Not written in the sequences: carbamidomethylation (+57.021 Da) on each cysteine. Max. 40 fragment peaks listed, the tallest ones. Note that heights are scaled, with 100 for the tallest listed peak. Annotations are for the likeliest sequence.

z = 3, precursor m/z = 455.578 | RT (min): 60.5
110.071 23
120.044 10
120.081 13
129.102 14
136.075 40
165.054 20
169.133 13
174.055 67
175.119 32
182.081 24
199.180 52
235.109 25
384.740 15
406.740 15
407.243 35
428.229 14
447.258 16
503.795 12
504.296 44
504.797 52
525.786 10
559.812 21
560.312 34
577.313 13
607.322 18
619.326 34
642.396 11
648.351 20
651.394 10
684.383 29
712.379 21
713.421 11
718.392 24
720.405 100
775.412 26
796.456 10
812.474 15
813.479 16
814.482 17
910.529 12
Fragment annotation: {"y1": 175.119, "immonium Y": 136.075}
Best hit: NQAIVVETTAYR
Confidence: 55%
Precursor neutral mass: 1363.712 Da

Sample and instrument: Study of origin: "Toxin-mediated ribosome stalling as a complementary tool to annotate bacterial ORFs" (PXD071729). Species: Mycobacterium tuberculosis H37Rv. Digestion was done with trypsin. The instrument used was Orbitrap Eclipse.